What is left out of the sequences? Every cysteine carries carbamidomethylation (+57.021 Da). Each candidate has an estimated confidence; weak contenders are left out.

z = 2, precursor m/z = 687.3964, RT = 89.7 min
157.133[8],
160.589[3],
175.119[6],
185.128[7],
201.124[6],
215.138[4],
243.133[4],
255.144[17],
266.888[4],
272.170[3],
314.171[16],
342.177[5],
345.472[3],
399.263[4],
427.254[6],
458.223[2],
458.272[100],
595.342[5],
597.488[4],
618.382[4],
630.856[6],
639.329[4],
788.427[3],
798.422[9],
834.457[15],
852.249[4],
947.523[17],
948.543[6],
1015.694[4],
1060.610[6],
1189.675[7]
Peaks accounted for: 618.382: y5; 834.457: y7 +SE; 1189.675: y10 +EIL; 595.342: y10^2; 630.856: y11^2 +A; 185.128: b2 +LA; 314.171: b3 +E; 427.254: b4 +I; 157.133: a2; 399.263: a4
Shortlist:
1) LAEILSETLEKK (confidence 99%)
Modified residues: none
Chemical formula: C61H108N14O21
Error: -2.3 ppm
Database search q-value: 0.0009
Organism: Aquifex aeolicus
Neutral mass: 1372.778 Da

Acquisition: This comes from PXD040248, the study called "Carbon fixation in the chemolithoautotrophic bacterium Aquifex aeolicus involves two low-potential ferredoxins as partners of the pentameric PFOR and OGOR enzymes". The sample was prepared from Aquifex aeolicus. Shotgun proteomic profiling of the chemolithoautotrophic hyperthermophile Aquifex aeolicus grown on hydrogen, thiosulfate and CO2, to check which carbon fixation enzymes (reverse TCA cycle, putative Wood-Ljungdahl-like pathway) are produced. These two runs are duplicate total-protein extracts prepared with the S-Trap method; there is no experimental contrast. The sample: strain: VF5; material: cells; medium: SME mineral medium with H2/CO2 and thiosulfate; time: late exponential phase; extract: soluble fraction. Protease used: trypsin. Recorded with HCD fragmentation (instrument: Q Exactive).